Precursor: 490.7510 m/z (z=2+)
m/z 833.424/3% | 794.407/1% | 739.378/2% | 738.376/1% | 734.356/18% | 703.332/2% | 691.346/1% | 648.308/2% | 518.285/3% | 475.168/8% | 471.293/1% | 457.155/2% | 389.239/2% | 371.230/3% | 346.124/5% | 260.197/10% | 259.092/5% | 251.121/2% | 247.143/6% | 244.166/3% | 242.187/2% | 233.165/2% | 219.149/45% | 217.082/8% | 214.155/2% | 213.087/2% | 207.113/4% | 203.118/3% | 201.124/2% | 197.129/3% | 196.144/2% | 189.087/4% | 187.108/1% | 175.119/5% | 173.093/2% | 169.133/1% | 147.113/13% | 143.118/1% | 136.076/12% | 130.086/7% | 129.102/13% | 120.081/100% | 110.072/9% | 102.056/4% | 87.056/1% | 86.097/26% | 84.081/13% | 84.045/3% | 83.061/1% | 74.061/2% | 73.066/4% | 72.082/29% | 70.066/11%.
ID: FVSEEELK (99%)
Modified residues: none
Elemental formula: C44H69N9O16
Bonds covered: 6 of 7
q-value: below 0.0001
From protein: Chlororespiratory reduction 7 (LOC100801516, K7MW87)
Protein positions: 89-96
Protein's organism: Glycine max
Precursor neutral mass: 979.487 Da
Residues the ladder does not order: S3-E4
Assignments: 147.113 [y1], 260.197 [y2], 389.239 [y3], 518.285 [y4], 734.356 [y6], 833.424 [y7], 247.143 [b2], 129.102 [y1-H2O], 130.086 [y1-NH3], 242.187 [y2-H2O], 371.230 [y3-H2O], 219.149 [a2], 187.108 [internal VS], 189.087 [internal SE-CO], 217.082 [internal SE], 259.092 [internal EE], 346.124 [internal SEE], 475.168 [internal SEEE], 72.082 [immonium V], 84.045 [immonium E-H2O], 84.081 [immonium K-NH3], 86.097 [immonium L/I], 102.056 [immonium E], 120.081 [immonium F]

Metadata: Taxonomy: Glycine max. Recorded for this sample: material: leaf; setting: growth chamber, vermiculite; time: 28 days after planting. Cleavage enzyme: trypsin. Acquired on Q Exactive HF.